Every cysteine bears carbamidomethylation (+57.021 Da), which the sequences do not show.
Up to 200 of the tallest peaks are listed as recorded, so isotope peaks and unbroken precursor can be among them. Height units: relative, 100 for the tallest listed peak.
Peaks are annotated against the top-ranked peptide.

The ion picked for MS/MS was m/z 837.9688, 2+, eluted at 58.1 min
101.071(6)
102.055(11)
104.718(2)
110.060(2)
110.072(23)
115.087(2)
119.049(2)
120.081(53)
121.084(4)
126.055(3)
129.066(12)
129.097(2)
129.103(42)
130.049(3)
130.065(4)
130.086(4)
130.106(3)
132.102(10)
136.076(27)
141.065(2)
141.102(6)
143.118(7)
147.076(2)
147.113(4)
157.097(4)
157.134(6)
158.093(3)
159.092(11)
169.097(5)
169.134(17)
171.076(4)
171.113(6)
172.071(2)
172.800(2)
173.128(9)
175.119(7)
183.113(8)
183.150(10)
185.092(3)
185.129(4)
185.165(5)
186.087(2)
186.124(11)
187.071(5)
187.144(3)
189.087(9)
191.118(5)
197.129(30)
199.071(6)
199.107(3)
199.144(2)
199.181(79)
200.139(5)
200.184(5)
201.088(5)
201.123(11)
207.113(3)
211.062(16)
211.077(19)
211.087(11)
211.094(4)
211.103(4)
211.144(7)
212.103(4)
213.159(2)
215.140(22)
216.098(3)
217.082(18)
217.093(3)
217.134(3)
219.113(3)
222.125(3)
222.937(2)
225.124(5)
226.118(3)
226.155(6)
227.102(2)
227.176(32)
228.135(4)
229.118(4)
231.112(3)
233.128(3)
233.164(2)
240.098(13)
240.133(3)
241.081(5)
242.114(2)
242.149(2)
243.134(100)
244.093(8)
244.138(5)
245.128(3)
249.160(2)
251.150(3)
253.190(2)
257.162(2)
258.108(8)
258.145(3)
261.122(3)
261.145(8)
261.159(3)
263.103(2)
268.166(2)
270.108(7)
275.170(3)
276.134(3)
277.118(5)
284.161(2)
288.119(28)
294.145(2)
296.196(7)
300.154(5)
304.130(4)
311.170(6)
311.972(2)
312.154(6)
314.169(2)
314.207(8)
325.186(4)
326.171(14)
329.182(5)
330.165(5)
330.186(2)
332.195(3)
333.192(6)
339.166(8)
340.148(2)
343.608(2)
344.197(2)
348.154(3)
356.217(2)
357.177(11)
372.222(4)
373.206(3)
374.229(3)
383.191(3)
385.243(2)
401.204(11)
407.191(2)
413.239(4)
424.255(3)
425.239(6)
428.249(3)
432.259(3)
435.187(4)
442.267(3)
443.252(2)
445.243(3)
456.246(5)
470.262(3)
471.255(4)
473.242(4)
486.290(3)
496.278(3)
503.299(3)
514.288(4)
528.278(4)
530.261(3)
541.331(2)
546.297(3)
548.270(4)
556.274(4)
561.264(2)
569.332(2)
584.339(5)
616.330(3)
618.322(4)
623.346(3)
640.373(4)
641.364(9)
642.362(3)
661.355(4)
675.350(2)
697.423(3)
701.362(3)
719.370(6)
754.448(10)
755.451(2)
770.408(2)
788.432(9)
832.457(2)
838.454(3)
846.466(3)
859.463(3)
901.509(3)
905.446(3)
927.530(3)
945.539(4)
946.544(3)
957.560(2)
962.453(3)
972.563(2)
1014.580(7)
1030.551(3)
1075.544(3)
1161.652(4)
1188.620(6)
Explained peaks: {"132.102": "y1", "261.145": "y2", "374.229": "y3", "957.560": "y9", "1014.580": "y10", "1161.652": "y11", "227.176": "b2", "314.207": "b3", "443.252": "b4", "514.288": "b5", "661.355": "b6", "846.466": "b8", "945.539": "b9", "1188.620": "b12", "243.134": "y2-H2O", "356.217": "y3-H2O", "296.196": "b3-H2O", "425.239": "b4-H2O", "496.278": "b5-H2O", "927.530": "b9-H2O", "199.181": "a2", "486.290": "a5", "244.093": "int(GEG)", "270.108": "int(SEA-H2O)", "276.134": "int(AFG)", "288.119": "int(SEA)", "300.154": "int(EGL)", "312.154": "int(LSE-H2O)", "330.165": "int(LSE)", "333.192": "int(FGK)", "348.154": "int(EAF)", "357.177": "int(GEGL)", "401.204": "int(LSEA)", "413.239": "int(EGLI)", "432.259": "int(FGKV)", "435.187": "int(SEAF)", "102.055": "imm E", "120.081": "imm F", "121.084": "imm F 13C", "200.184": "a2 13C", "244.138": "y2-H2O 13C", "946.544": "b9 13C"}
Ranking:
1. LLSEAFGKVGEGLIEL (confidence 99%)
Mods: none
Calculated mass: 1673.9240 Da
Error: -0.6 ppm
Explained intensity: 38%

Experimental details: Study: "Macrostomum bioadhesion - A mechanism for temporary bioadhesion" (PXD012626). The sample is from Macrostomum lignano. Digest: trypsin. The fragmentation method was HCD, and the measurements were made on Q Exactive.